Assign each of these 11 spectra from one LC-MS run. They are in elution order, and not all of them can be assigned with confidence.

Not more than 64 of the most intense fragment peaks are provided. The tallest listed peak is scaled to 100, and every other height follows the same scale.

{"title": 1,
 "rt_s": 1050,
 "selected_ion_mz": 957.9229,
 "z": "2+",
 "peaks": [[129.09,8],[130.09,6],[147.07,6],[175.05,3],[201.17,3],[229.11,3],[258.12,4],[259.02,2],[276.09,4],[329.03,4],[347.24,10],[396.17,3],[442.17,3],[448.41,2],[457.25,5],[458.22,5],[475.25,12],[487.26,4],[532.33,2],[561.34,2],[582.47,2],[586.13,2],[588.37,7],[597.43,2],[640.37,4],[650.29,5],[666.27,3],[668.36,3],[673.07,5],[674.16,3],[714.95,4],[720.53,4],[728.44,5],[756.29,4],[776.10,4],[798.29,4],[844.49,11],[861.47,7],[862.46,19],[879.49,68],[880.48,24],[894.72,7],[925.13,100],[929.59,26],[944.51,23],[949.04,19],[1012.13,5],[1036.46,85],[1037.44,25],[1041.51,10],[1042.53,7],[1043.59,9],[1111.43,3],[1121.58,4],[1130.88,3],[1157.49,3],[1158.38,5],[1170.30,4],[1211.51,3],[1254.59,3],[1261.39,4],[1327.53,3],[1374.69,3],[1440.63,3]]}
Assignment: VEEEEERC[Dioxidation]QYLQAEK (strong)
Modified residues: dioxidation on C8; Monoisotopic mass: 1913.8313 Da
Explained peaks: 147.07 -> y(1)+, 276.09 -> y(2)+, 347.24 -> y(3)+, 475.25 -> y(4)+, 879.49 -> y(7)+, 650.29 -> y(10)++, 714.95 -> y(11)++, 229.11 -> b(2)+, 487.26 -> b(4)+, 1036.46 -> b(8)+, 1327.53 -> b(10)+, 1440.63 -> b(11)+, 129.09 -> y(1)-H2O+, 258.12 -> y(2)-H2O+, 457.25 -> y(4)-H2O+, 458.22 -> y(4)-NH3+, 861.47 -> y(7)-H2O+, 862.46 -> y(7)-NH3+, 201.17 -> a(2)+, 949.04 -> parent-H2O++, 880.48 -> y(7)+ isotope, 1037.44 -> b(8)+ isotope

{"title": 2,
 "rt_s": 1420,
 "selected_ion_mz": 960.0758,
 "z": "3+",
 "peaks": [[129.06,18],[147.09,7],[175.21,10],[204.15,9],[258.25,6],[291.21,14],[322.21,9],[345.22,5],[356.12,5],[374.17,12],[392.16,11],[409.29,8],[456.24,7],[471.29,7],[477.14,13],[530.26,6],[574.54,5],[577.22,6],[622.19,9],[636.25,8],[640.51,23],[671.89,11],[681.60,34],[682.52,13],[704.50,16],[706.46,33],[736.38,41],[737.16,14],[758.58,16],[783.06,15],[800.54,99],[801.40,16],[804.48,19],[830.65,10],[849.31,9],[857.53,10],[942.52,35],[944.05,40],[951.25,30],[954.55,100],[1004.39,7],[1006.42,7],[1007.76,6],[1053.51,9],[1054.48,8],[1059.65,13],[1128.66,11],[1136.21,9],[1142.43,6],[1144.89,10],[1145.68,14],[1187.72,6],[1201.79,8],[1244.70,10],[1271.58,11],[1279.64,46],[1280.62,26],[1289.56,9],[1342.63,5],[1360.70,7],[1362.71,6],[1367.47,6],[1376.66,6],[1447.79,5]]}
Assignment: M[Oxidation]EN[Ammonia-loss]CLGDSRHEAEKPETSENTETSGK (moderate)
Explained peaks: 147.09 -> y(1)+, 204.15 -> y(2)+, 291.21 -> y(3)+, 392.16 -> y(4)+, 736.38 -> y(7)+, 1053.51 -> y(10)+, 1279.64 -> y(12)+, 640.51 -> y(12)++, 704.50 -> y(13)++, 804.48 -> y(15)++, 706.46 -> y(19)+++, 1144.89 -> y(21)++, 1201.79 -> y(22)++, 374.17 -> b(3)+, 477.14 -> b(4)+, 849.31 -> b(8)+, 1142.43 -> b(10)+, 1271.58 -> b(11)+, 636.25 -> b(11)++, 1342.63 -> b(12)+, 800.54 -> b(14)++, 1007.76 -> b(18)++, 129.06 -> y(1)-H2O+, 1006.42 -> y(18)-H2O++, 1136.21 -> y(21)-H2O++, 356.12 -> b(3)-H2O+, 1280.62 -> y(12)+ isotope

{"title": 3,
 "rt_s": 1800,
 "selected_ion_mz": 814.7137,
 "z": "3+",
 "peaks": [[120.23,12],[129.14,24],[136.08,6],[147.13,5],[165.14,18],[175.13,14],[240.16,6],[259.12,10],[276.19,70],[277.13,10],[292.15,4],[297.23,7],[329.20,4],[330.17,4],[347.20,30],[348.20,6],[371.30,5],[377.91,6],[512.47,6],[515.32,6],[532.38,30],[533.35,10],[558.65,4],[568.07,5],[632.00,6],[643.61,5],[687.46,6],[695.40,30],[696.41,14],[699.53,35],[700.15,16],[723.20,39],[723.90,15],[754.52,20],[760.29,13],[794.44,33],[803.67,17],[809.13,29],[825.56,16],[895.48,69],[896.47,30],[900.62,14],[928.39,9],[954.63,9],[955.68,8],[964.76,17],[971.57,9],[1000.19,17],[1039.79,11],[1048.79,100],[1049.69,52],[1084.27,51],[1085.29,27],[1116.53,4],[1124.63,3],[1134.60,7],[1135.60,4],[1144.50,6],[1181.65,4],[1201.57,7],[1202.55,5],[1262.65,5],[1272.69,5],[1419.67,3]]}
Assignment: FQAP[Oxidation]AKE[Dehydrated]SCVECQKTVYPMER (very weak) or FQAPAKE[Dehydrated]SCVECQKTVYPM[Oxidation]ER (very weak)
Localization is not certain.
Explained peaks (best match): 175.13 -> y(1)+, 532.38 -> y(4)+, 695.40 -> y(5)+, 794.44 -> y(6)+, 895.48 -> y(7)+, 512.47 -> y(8)++, 1048.79 -> y(18)++, 699.53 -> y(18)+++, 1084.27 -> y(19)++, 723.20 -> y(19)+++, 276.19 -> b(2)+, 347.20 -> b(3)+, 1419.67 -> b(13)+, 515.32 -> y(4)-NH3+, 259.12 -> b(2)-NH3+, 329.20 -> b(3)-H2O+, 809.13 -> parent-H2O+++, 136.08 -> Imm-Y, 533.35 -> y(4)+ isotope, 696.41 -> y(5)+ isotope, 896.47 -> y(7)+ isotope

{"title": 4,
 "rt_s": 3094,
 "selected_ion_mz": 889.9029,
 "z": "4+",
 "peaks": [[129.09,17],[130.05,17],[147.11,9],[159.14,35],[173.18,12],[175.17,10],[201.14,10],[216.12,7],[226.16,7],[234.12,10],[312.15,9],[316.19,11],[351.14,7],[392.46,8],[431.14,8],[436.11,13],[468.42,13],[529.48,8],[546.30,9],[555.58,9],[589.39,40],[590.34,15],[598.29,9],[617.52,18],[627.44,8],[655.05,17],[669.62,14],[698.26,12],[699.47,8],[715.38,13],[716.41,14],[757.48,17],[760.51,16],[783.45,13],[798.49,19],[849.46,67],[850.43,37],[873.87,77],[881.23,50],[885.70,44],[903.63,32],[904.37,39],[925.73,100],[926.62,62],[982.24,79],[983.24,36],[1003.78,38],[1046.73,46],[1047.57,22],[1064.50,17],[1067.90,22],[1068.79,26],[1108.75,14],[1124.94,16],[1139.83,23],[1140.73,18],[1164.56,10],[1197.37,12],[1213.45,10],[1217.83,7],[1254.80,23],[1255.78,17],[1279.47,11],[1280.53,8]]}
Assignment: RLSENNC[Dioxidation]SLDDWEIGAGHLSSSAFNSEKNESK (very weak)
Explained peaks: 147.11 -> y(1)+, 234.12 -> y(2)+, 925.73 -> y(18)++, 617.52 -> y(18)+++, 982.24 -> y(19)++, 1046.73 -> y(20)++, 698.26 -> y(20)+++, 1139.83 -> y(21)++, 1197.37 -> y(22)++, 1254.80 -> y(23)++, 903.63 -> y(25)+++, 849.46 -> b(7)+, 1164.56 -> b(10)+, 1279.47 -> b(11)+, 715.38 -> b(19)+++, 1108.75 -> b(30)+++, 216.12 -> y(2)-H2O+, 716.41 -> y(6)-H2O+, 1064.50 -> y(9)-H2O+, 129.09 -> a(1)+ or y(1)-H2O+, 885.70 -> parent-H2O++++, 159.14 -> Imm-W, 850.43 -> b(7)+ isotope, 1280.53 -> b(11)+ isotope

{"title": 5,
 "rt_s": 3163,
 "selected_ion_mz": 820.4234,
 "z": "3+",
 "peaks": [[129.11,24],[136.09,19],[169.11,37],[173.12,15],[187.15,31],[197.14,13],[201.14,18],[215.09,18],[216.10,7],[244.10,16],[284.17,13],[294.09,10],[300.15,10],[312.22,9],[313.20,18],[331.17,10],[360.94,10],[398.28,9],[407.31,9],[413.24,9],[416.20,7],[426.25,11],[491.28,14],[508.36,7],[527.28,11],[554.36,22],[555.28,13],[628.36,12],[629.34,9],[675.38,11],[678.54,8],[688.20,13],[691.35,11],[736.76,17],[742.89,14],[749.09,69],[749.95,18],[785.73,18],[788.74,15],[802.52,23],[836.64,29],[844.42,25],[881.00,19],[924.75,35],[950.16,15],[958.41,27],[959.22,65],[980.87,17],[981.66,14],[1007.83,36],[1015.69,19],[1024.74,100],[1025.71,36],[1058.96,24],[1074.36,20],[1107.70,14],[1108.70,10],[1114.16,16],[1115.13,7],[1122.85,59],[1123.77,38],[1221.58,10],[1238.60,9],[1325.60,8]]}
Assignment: LTPVSLSNSPIKGVDCQEVSQEK at M+1 (strong)
Modified residues: none; Monoisotopic mass: 2457.2421 Da
Explained peaks: 491.28 -> y(4)+, 1221.58 -> y(11)+, 675.38 -> y(12)++, 881.00 -> y(16)++, 924.75 -> y(17)++, 980.87 -> y(18)++, 1024.74 -> y(19)++, 1074.36 -> y(20)++, 1122.85 -> y(21)++, 749.09 -> y(21)+++, 215.09 -> b(2)+, 312.22 -> b(3)+, 129.11 -> y(1)-H2O+, 1015.69 -> y(19)-H2O++, 197.14 -> b(2)-H2O+, 294.09 -> b(3)-H2O+, 187.15 -> a(2)+, 284.17 -> a(3)+

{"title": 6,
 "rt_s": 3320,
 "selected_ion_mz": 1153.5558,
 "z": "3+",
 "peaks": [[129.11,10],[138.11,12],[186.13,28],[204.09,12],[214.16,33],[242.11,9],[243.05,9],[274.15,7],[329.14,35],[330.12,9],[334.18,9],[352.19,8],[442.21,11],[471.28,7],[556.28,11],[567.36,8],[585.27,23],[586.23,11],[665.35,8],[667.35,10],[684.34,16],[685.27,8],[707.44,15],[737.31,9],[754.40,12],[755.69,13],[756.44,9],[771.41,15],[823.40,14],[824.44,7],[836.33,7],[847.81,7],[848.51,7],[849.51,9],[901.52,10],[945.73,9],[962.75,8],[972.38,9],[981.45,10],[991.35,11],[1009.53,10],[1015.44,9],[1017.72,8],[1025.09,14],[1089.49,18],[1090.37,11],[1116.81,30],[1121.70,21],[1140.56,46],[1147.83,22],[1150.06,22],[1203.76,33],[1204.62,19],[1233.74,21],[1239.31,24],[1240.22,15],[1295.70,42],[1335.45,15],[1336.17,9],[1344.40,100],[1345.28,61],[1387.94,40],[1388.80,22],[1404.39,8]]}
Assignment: NVDLNQSPLASSPSSAHSGPSNSLTWGTSSSAVSK at M+1 (strong)
Modified residues: none; Monoisotopic mass: 3456.6393 Da
Explained peaks: 665.35 -> y(7)+, 823.40 -> y(9)+, 1009.53 -> y(10)+, 756.44 -> y(15)++, 945.73 -> y(19)++, 1116.81 -> y(23)++, 1203.76 -> y(25)++, 1239.31 -> y(26)++, 1295.70 -> y(27)++, 1344.40 -> y(28)++, 1387.94 -> y(29)++, 214.16 -> b(2)+, 329.14 -> b(3)+, 442.21 -> b(4)+, 556.28 -> b(5)+, 684.34 -> b(6)+, 771.41 -> b(7)+, 1017.72 -> b(21)++, 129.11 -> y(1)-H2O+, 1015.44 -> y(21)-H2O++, 667.35 -> b(6)-NH3+, 754.40 -> b(7)-NH3+, 186.13 -> a(2)+, 981.45 -> b(9)+ or y(20)++, 685.27 -> b(6)+ isotope

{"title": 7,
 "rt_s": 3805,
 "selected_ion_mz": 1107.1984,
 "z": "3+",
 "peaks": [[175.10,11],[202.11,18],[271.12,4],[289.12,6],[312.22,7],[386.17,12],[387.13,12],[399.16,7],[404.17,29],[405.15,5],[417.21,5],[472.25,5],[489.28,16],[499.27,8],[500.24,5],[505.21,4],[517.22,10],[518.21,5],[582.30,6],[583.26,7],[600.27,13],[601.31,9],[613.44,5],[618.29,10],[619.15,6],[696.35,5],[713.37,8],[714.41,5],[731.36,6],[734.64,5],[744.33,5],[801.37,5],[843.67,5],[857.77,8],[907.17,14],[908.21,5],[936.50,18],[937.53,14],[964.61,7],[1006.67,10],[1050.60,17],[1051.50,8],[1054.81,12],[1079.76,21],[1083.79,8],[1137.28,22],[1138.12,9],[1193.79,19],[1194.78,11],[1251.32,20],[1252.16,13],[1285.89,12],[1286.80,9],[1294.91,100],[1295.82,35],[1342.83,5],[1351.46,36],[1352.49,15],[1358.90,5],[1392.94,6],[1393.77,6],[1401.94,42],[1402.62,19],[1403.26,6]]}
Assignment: SNSDITISDIDTEDVLDQHAVNPNTGAALHR at M+1 (weak) or SNSDITISDIDTEDVLDQ[Deamidated]HAVNPNTGAALHR (very weak) or SNSDITISDIDTEDVLDQHAVN[Deamidated]PNTGAALHR (very weak) or SNSDITISDIDTEDVLDQHAVNPN[Deamidated]TGAALHR (very weak)
Explained peaks (best match): 175.10 -> y(1)+, 312.22 -> y(2)+, 936.50 -> y(9)+, 1050.60 -> y(10)+, 907.17 -> y(17)++, 964.61 -> y(18)++, 1079.76 -> y(20)++, 1137.28 -> y(21)++, 1193.79 -> y(22)++, 1251.32 -> y(23)++, 1294.91 -> y(24)++, 1351.46 -> y(25)++, 1401.94 -> y(26)++, 202.11 -> b(2)+, 289.12 -> b(3)+, 404.17 -> b(4)+, 517.22 -> b(5)+, 618.29 -> b(6)+, 731.36 -> b(7)+, 696.35 -> b(13)++, 271.12 -> b(3)-H2O+, 386.17 -> b(4)-H2O+, 387.13 -> b(4)-NH3+, 499.27 -> b(5)-H2O+, 600.27 -> b(6)-H2O+, 713.37 -> b(7)-H2O+, 1403.26 -> b(27)-H2O++, 489.28 -> a(5)+, 405.15 -> b(4)+ isotope, 1051.50 -> y(10)+ isotope

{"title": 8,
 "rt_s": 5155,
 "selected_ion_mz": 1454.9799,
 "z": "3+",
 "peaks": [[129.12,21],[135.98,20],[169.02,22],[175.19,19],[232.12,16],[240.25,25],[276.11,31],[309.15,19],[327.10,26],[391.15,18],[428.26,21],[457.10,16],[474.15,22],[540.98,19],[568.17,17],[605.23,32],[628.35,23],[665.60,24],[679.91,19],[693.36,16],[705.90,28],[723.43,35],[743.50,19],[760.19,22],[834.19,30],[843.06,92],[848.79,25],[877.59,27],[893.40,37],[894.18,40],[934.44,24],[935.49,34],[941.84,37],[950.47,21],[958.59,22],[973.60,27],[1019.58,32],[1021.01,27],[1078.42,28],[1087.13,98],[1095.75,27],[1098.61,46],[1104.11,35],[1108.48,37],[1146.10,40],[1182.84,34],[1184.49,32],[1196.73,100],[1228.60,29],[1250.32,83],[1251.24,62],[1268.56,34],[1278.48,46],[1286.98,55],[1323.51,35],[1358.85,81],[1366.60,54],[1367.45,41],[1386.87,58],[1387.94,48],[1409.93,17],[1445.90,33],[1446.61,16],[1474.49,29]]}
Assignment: SSSTEILDDGSSYTSQSSSEYYCVTPAASPYYTTQTLDTR at M+1 (strong)
Modified residues: none; Monoisotopic mass: 4360.8965 Da
Explained peaks: 276.11 -> y(2)+, 391.15 -> y(3)+, 935.49 -> y(8)+, 1098.61 -> y(9)+, 1358.85 -> y(11)+, 679.91 -> y(11)++, 1445.90 -> y(12)+, 723.43 -> y(12)++, 843.06 -> y(15)++, 474.15 -> b(5)-H2O+, 175.19 -> y(1)+ or b(2)+, 605.23 -> y(5)+ or b(6)+, 135.98 -> Imm-Y

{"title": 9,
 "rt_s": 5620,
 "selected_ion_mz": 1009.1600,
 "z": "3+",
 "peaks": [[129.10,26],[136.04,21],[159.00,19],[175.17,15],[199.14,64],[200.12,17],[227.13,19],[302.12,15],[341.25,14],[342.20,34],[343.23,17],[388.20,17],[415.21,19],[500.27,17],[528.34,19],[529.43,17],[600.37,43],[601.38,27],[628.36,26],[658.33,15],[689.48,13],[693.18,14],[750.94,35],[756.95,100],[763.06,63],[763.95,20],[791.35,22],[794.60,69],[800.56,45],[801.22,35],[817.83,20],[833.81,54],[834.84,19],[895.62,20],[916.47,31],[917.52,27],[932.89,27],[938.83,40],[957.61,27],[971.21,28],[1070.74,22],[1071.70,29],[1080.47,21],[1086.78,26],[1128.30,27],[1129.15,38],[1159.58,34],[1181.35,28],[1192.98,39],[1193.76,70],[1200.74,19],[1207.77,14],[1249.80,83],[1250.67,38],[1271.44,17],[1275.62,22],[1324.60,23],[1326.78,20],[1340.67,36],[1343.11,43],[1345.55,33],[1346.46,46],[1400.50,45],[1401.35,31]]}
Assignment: LIDWLEDAESHLDSELEISN[Deamidated]DPDKIK (weak) or LIDWLEDAESHLDSELEISNDPDKIK at M+1 (very weak)
A deamidated peptide is hard to tell from a heavier isotope of the unmodified one.
Explained peaks (best match): 388.20 -> y(3)+, 600.37 -> y(5)+, 1159.58 -> y(10)+, 971.21 -> y(17)++, 1192.98 -> y(21)++, 1249.80 -> y(22)++, 833.81 -> y(22)+++, 1343.11 -> y(23)++, 895.62 -> y(23)+++, 1400.50 -> y(24)++, 227.13 -> b(2)+, 342.20 -> b(3)+, 528.34 -> b(4)+, 129.10 -> y(1)-H2O+, 199.14 -> a(2)+, 500.27 -> a(4)+, 159.00 -> Imm-W

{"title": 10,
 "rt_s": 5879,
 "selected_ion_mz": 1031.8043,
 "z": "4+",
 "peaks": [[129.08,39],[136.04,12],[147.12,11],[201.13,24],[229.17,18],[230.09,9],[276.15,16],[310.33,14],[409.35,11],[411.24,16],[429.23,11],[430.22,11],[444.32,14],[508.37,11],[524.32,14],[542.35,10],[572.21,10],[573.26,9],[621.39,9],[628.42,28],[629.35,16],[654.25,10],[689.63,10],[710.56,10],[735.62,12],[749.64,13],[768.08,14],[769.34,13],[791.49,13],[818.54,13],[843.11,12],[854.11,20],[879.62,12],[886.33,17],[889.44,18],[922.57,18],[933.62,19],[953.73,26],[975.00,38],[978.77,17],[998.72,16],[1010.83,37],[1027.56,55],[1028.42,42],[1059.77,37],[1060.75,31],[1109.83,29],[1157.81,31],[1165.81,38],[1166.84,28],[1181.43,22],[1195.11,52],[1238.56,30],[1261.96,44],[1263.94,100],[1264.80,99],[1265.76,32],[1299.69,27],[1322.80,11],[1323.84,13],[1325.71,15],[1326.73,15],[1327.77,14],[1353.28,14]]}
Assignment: EVLSLLQEKNPAFKPVLVVIQAGDDNLMKDMNQNLAK at M+1 (moderate)
Explained peaks: 147.12 -> y(1)+, 818.54 -> y(7)+, 933.62 -> y(8)+, 710.56 -> y(12)++, 768.08 -> y(13)++, 854.11 -> y(15)++, 889.44 -> y(16)++, 1059.77 -> y(19)++, 1165.81 -> y(21)++, 1263.94 -> y(23)++, 843.11 -> y(23)+++, 1195.11 -> y(32)+++, 229.17 -> b(2)+, 429.23 -> b(4)+, 542.35 -> b(5)+, 1322.80 -> b(12)+, 735.62 -> b(13)++, 1109.83 -> b(20)++, 129.08 -> y(1)-H2O+, 411.24 -> b(4)-H2O+, 524.32 -> b(5)-H2O+, 201.13 -> a(2)+ or y(2)-NH3+

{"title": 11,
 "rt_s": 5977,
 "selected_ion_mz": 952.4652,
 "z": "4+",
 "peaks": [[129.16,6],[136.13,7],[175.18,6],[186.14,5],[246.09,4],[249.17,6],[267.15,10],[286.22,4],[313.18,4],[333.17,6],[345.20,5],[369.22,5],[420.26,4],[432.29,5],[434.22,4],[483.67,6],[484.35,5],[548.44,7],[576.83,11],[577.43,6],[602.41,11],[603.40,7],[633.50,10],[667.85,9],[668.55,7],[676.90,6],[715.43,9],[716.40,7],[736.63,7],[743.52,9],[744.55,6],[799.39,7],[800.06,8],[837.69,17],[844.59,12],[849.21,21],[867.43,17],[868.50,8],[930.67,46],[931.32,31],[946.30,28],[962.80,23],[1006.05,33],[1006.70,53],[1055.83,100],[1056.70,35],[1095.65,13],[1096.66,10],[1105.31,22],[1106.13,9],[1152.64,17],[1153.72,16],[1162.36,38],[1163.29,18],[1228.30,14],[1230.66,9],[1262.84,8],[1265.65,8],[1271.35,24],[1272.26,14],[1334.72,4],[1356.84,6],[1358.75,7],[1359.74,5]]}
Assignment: EHPVSGPYVEGLSMNVVSSYSDIQ[Deamidated]SWLELGNKQR (weak) or EHPVSGPYVEGLSMN[Deamidated]VVSSYSDIQSWLELGNKQR (very weak) or EHPVSGPYVEGLSMNVVSSYSDIQSWLELGNKQ[Deamidated]R (very weak) or EHPVSGPYVEGLSMNVVSSYSDIQSWLELGNKQR at M+1 (very weak)
Explained peaks (best match): 175.18 -> y(1)+, 602.41 -> y(5)+, 715.43 -> y(6)+, 844.59 -> y(7)+, 1230.66 -> y(10)+, 1006.70 -> y(17)++, 1055.83 -> y(18)++, 1162.36 -> y(20)++, 1228.30 -> y(21)++, 1356.84 -> y(24)++, 267.15 -> b(2)+, 867.43 -> b(8)+, 434.22 -> b(8)++, 1095.65 -> b(10)+, 548.44 -> b(10)++, 1152.64 -> b(11)+, 576.83 -> b(11)++, 1265.65 -> b(12)+, 633.50 -> b(12)++, 676.90 -> b(13)++, 799.39 -> b(15)++, 849.21 -> b(16)++, 286.22 -> y(2)-NH3+, 1262.84 -> y(22)-H2O++, 249.17 -> b(2)-H2O+, 1334.72 -> b(13)-H2O+, 136.13 -> Imm-Y, 868.50 -> b(8)+ isotope, 1096.66 -> b(10)+ isotope

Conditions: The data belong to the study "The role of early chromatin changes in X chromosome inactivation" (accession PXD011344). Organism of origin: Mus musculus. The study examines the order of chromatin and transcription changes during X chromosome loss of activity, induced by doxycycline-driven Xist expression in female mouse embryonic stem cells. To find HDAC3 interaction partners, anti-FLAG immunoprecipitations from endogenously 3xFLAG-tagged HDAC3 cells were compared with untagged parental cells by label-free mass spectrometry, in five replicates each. The sample: strain: TX1072 female embryonic stem cell line or derived clone; material: embryonic stem cell nuclear extract; extract: anti-FLAG immunoprecipitation, on-bead digest. Peptides were produced with trypsin as the protease. The measurements used Orbitrap Fusion as the mass spectrometer and HCD for fragmentation. Fragment m/z values are accurate only to about 0.5.